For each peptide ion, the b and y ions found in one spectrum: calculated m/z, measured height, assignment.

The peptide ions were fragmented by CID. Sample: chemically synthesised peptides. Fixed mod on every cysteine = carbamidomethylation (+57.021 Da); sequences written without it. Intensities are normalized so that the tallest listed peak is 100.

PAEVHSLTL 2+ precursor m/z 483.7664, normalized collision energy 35
169.097 6 b2+
233.150 28 y2+
298.140 5 b3+
311.153 5 b6++
346.234 3 y3+
367.695 14 b7++
397.208 6 b4+
399.721 2 y7++
418.219 100 b8++
433.266 5 y4+
435.240 2 y8++
534.267 17 b5+
570.325 6 y5+
621.299 5 b6+
669.393 5 y6+
734.383 29 b7+
798.436 11 y7+
835.431 15 b8+
869.473 5 y8+

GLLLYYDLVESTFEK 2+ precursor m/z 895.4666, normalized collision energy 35
276.155 2 y2+
284.197 13 b3+
397.281 20 b4+
423.224 29 y3+
524.271 40 y4+
560.344 26 b5+
611.304 92 y5+
615.798 4 y10++
697.330 6 y11++
723.408 32 b6+
740.346 95 y6+
753.872 6 y12++
810.414 23 y13++
838.435 17 b7+
839.415 65 y7+
866.956 20 y14++
951.519 32 b8+
952.499 38 y8+
1050.587 62 b9+
1067.526 53 y9+
1179.630 58 b10+
1230.589 100 y10+
1266.662 27 b11+
1367.709 8 b12+
1393.652 65 y11+
1506.736 16 y12+
1514.778 1 b13+
1643.820 10 b14+

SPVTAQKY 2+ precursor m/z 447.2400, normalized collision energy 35
182.081 25 y1+
185.092 10 b2+
284.160 13 b3+
305.663 1 y5++
310.176 7 y2+
355.198 9 y6++
356.703 14 b7++
385.208 10 b4+
403.724 16 y7++
438.235 100 y3+
456.245 3 b5+
509.272 18 y4+
584.304 9 b6+
610.320 33 y5+
709.388 16 y6+
712.399 24 b7+

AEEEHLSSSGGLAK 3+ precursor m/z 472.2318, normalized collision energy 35
201.087 13 b2+
388.255 1 y4+
398.677 3 b7++
410.232 1 y9++
442.193 2 b8++
445.277 4 y5+
478.762 2 y10++
532.309 5 y6+
543.283 8 y11++
596.231 3 b5+
599.273 21 b12++
607.804 100 y12++
619.341 7 y7+
672.326 8 y13++
706.373 4 y8+

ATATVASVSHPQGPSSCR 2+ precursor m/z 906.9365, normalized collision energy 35
444.245 2 b5+
513.233 2 y9++
515.282 2 b6+
556.749 2 y10++
606.266 8 y5+
649.799 3 y12++
663.288 12 y6+
685.318 3 y13++
734.852 3 y14++
785.376 2 y15++
788.415 1 b9+
791.346 2 y7+
820.894 2 y16++
871.418 6 y17++
888.399 100 y8+
925.474 12 b10+
1025.458 26 y9+
1112.490 39 y10+
1150.585 9 b12+
1207.607 5 b13+
1211.559 6 y11+
1298.591 15 y12+
1369.628 14 y13+
1468.696 3 y14+
1638.754 1 b17+

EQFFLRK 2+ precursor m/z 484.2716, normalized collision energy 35
258.108 12 b2+
303.214 25 y2+
355.721 12 y5++
411.219 38 b6++
416.298 25 y3+
419.750 50 y6++
563.366 50 y4+
710.435 100 y5+
821.430 25 b6+

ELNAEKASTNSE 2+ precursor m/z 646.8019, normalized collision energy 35
243.134 14 b2+
357.177 9 b3+
428.214 27 b4+
433.199 9 y8++
450.183 23 y4+
525.739 18 y10++
529.759 9 b10++
537.215 32 y5+
557.257 55 b5+
573.275 36 b11++
582.281 100 y11++
608.252 36 y6+
685.352 18 b6+
736.347 55 y7+
756.389 32 b7+
843.421 45 b8+
865.390 55 y8+
936.427 27 y9+
1050.470 45 y10+

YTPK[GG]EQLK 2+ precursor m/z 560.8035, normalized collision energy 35
265.118 5 b2+
428.748 100 y6++
479.272 2 y7++
517.298 1 y4+
856.489 17 y6+
974.494 1 b7+

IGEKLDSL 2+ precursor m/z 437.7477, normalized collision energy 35
132.102 9 y1+
171.113 20 b2+
219.134 20 y2+
300.155 7 b3+
334.161 3 y3+
372.200 10 b7++
381.206 24 y7++
447.245 1 y4+
541.334 8 b5+
575.340 16 y5+
656.361 30 b6+
704.383 49 y6+
743.393 60 b7+
761.404 100 y7+